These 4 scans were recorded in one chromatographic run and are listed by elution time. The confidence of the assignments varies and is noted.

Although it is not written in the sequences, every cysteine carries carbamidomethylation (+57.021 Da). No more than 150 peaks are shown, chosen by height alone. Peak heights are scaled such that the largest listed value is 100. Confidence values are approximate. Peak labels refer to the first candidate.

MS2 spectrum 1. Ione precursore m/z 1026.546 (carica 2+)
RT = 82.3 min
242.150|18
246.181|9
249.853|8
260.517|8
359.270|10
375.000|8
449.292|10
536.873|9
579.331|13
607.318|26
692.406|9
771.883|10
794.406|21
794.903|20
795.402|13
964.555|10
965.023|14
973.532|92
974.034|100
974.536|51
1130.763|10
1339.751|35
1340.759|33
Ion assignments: y2 (246.181); y3 (359.270); b2 (242.150); b5 (607.318)
Top candidate: IQVEHPVTEMVTNVDLVK isolated at M+1 (prob. 60%)

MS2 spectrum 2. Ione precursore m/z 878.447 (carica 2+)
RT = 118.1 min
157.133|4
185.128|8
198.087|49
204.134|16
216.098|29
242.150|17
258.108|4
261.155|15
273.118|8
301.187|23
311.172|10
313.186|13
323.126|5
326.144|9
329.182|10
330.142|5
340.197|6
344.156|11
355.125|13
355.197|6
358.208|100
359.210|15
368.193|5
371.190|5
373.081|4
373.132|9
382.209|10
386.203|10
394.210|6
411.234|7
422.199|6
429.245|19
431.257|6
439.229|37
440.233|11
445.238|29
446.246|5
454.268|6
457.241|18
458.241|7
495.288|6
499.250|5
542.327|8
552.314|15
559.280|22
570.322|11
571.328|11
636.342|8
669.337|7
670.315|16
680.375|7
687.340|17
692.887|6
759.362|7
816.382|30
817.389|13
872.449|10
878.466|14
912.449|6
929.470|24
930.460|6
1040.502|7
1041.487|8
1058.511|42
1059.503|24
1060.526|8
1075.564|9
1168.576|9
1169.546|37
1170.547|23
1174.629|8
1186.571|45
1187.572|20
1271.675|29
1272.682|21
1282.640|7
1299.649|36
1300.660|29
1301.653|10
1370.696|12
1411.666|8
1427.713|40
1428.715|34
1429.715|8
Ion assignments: no assignments
Top candidate: no confident match

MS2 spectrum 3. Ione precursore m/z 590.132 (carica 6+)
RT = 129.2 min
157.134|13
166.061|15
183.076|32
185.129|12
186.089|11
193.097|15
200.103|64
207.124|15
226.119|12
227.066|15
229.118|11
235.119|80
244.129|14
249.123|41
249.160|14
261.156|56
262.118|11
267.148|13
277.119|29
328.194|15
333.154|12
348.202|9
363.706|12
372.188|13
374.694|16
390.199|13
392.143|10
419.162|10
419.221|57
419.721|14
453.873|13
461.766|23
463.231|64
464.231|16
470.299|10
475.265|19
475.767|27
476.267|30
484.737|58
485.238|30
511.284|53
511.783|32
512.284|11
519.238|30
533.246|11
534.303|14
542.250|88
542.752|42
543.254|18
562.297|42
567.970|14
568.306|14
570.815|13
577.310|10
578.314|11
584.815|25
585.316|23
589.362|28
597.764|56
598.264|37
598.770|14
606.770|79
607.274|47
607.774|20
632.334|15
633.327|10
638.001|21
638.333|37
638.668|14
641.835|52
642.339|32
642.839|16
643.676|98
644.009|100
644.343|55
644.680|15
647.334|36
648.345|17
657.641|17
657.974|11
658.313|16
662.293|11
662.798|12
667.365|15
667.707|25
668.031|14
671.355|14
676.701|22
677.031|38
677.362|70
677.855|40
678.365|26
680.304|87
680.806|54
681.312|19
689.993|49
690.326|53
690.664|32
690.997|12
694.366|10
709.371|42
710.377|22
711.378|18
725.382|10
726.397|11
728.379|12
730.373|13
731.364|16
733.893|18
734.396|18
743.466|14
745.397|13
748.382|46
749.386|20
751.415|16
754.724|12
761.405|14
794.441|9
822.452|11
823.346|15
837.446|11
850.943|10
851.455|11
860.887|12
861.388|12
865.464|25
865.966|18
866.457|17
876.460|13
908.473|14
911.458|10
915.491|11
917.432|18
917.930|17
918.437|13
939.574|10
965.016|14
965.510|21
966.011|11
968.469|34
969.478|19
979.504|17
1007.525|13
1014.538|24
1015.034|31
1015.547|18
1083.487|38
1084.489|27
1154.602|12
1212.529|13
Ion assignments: y2 (261.156); y3 (390.199); y4 (519.238); y5 (647.334); y6 (748.382); y6²⁺ (374.694); y7 (911.458); y8 (968.469); y8²⁺ (484.737); y9 (1083.487); y9²⁺ (542.250); y10 (1212.529); y10²⁺ (606.770); y11²⁺ (680.304); y11³⁺ (453.873); y14²⁺ (860.887); y15²⁺ (917.432); y16³⁺ (657.641); y17³⁺ (689.993); b2 (200.103); b3 (328.194); b4 (475.265); b6 (709.371); b7 (837.446); b7²⁺ (419.221); b8²⁺ (475.767); b9²⁺ (511.284); b10²⁺ (584.815); b11²⁺ (641.835); b12²⁺ (677.362); b13²⁺ (733.893); b15²⁺ (850.943); b17²⁺ (965.016); b17³⁺ (643.676); b18²⁺ (1014.538); b18³⁺ (676.701); y2-NH3 (244.129); y3-H2O (372.188); y6-H2O (730.373); y6-NH3 (731.364); y9-H2O²⁺ (533.246); y10-H2O²⁺ (597.764); b2-NH3 (183.076); b11-NH3²⁺ (633.327); b13-NH3²⁺ (725.382); int(IA-CO) (157.134); int(IA) (185.129); int(NA) (186.089); int(PH-CO) (207.124); int(ID) (229.118); int(PH) (235.119); int(FE-CO) (249.123); int(FN) (262.118); int(FE) (277.119); int(AFN) (333.154); int(LPH) (348.202); int(FED) (392.143); int(PHID) (463.231); int(PHIDV) (562.297); int(PHQIAF) (694.366); b7²⁺+i (419.721); int(PHID)+i (464.231); b8²⁺+i (476.267); y8²⁺+i (485.238); b9²⁺+i (511.783); b9²⁺+2i (512.284); y9²⁺+i (542.752); y9²⁺+2i (543.254); b10²⁺+i (585.316); y10-H2O²⁺+i (598.264); y10-H2O²⁺+2i (598.770); y10²⁺+i (607.274); y10²⁺+2i (607.774); b11²⁺+i (642.339); b11²⁺+2i (642.839); b17³⁺+i (644.009); b17³⁺+2i (644.343); b17³⁺+3i (644.680); y16³⁺+i (657.974); y16³⁺+2i (658.313); b18³⁺+i (677.031); y11²⁺+i (680.806); y11²⁺+2i (681.312); y17³⁺+i (690.326); y17³⁺+2i (690.664); y17³⁺+3i (690.997); b6+i (710.377); b6+2i (711.378); b13²⁺+i (734.396); y6+i (749.386); y14²⁺+i (861.388); y15²⁺+i (917.930); y15²⁺+2i (918.437); b17²⁺+i (965.510); b17²⁺+2i (966.011); y8+i (969.478); b18²⁺+i (1015.034); y9+i (1084.489)
Top candidate: AQKFPHQIAFNALPHIDVFFEDGYTKEENK isolated at M+2 (prob. 99%)

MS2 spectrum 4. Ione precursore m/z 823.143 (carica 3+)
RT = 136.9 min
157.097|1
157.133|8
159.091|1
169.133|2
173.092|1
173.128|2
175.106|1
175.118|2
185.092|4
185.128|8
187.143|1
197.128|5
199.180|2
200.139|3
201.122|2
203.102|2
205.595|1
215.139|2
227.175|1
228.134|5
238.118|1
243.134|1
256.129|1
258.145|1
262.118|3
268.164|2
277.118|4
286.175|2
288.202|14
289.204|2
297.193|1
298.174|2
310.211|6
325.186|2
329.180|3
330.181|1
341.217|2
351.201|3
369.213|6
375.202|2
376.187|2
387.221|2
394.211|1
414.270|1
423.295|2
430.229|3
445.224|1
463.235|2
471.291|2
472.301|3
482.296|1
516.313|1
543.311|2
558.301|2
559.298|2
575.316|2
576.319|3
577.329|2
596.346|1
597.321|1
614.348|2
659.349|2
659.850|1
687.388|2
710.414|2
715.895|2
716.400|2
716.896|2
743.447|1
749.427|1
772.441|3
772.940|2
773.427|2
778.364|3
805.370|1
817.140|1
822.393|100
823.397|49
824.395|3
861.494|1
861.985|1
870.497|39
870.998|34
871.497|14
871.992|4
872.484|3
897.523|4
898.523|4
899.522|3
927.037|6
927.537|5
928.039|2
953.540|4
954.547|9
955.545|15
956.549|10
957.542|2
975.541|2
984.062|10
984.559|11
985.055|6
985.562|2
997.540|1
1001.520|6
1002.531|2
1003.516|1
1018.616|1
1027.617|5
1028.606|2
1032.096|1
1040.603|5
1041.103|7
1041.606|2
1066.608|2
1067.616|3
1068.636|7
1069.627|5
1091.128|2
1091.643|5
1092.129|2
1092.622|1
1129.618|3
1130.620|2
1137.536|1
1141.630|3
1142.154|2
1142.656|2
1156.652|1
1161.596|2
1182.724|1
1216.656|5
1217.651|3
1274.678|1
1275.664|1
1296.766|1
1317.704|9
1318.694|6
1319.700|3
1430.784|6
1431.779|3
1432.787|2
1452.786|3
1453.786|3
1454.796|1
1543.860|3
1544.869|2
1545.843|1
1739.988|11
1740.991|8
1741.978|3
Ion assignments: y1 (175.118); y2 (288.202); y4 (516.313); y6 (743.447); y8 (1001.520); y9 (1129.618); y10 (1216.656); y11 (1317.704); y11²⁺ (659.349); y12 (1430.784); y12²⁺ (715.895); y13 (1543.860); y13²⁺ (772.441); y15 (1739.988); y15²⁺ (870.497); y16²⁺ (927.037); y17²⁺ (984.062); y18²⁺ (1040.603); y19²⁺ (1091.128); b2 (185.128); b3 (286.175); b4 (387.221); b6 (614.348); y15-H2O²⁺ (861.494); y15-NH3²⁺ (861.985); y17-NH3²⁺ (975.541); y18-NH3²⁺ (1032.096); b3-H2O (268.164); b4-H2O (369.213); b5-H2O (482.296); b6-H2O (596.346); b6-NH3 (597.321); b7-NH3 (710.414); b10-H2O (1018.616); a2 (157.133); p-NH3³⁺ (817.140); int(PV-CO) (169.133); int(AT) (173.092); int(TT-CO) (175.106); int(TT-H2O) (185.092); int(TL-CO) (187.143); int(PV) (197.128); int(II-CO) (199.180); int(LN-CO) (200.139); int(TT) (203.102); int(TL) (215.139); int(II) (227.175); int(LN) (228.134); int(KE) (258.145); int(IPV) (310.211); int(NIP) (325.186); int(TLN) (329.180); int(LNI) (341.217); int(IPVI) (423.295); int(TTLN) (430.229); y2+i (289.204); int(TLN)+i (330.181); y11²⁺+i (659.850); y12²⁺+i (716.400); y12²⁺+2i (716.896); y13²⁺+i (772.940); y15²⁺+i (870.998); y15²⁺+2i (871.497); y15²⁺+3i (871.992); y16²⁺+i (927.537); y16²⁺+2i (928.039); y17²⁺+i (984.559); y17²⁺+2i (985.055); y17²⁺+3i (985.562); y8+i (1002.531); y18²⁺+i (1041.103); y18²⁺+2i (1041.606); y9+i (1130.620); y10+i (1217.651); y12+i (1431.779); y12+2i (1432.787); y13+i (1544.869); y15+i (1740.991)
Top candidate: LATTLNIPVIITSKEENILDLR isolated at M+1 (prob. 99%)

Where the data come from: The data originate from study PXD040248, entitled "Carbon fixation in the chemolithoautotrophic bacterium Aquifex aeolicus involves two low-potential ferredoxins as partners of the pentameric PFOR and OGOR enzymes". The biological source of the sample is Aquifex aeolicus. The sample: strain: VF5; material: cells; medium: SME mineral medium with H2/CO2 and thiosulfate; time: late exponential phase; extract: soluble fraction. Digestion: trypsin. Instrument = Q Exactive; fragmentation = HCD.